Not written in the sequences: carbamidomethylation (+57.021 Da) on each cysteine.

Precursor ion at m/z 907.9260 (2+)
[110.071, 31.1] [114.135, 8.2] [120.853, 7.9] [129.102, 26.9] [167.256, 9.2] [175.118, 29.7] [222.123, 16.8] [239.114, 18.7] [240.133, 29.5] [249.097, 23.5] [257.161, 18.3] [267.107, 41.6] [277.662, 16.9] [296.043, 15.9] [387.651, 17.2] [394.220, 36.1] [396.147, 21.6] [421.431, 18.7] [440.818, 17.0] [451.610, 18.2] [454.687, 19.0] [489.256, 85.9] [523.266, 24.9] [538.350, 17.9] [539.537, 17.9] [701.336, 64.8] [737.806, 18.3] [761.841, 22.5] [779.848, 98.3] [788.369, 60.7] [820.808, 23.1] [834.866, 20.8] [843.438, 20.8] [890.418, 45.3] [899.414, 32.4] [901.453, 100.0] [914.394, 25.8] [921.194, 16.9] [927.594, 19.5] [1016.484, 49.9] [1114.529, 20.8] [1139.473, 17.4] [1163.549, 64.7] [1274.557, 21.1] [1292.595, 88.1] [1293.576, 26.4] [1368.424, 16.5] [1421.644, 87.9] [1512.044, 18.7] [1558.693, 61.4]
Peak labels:
m/z 175.118: y1
m/z 489.256: y3
m/z 701.336: y5
m/z 788.369: y6
m/z 901.453: y7
m/z 1016.484: y8
m/z 1163.549: y9
m/z 1292.595: y10
m/z 1421.644: y11
m/z 1558.693: y12
m/z 779.848: y12^2
m/z 257.161: b2
m/z 394.220: b3
m/z 523.266: b4
m/z 914.394: b7
m/z 1114.529: b9
m/z 834.866: y13-18^2
m/z 240.133: b2-17
m/z 899.414: prec-17^2
m/z 239.114: HE-28 internal
m/z 249.097: HE-18 internal
m/z 267.107: HE internal
m/z 110.071: imm(H)
Match: KQHEEFDLSPDQWR 99%
Formula: C80H115N23O26
Calculated mass: 1813.8384 Da
Precursor mass error: -0.5 ppm
Intensity explained: 68%
Bonds covered: 10 of 13
Residues the ladder does not order: K1-Q2, P10-D11, Q12-W13

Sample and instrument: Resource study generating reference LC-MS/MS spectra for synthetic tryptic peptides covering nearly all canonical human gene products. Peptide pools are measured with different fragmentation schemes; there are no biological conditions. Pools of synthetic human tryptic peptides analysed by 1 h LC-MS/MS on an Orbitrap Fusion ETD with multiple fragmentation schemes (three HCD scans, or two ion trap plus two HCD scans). MS2 fragmentation method: HCD. The sample consists of synthetic peptides.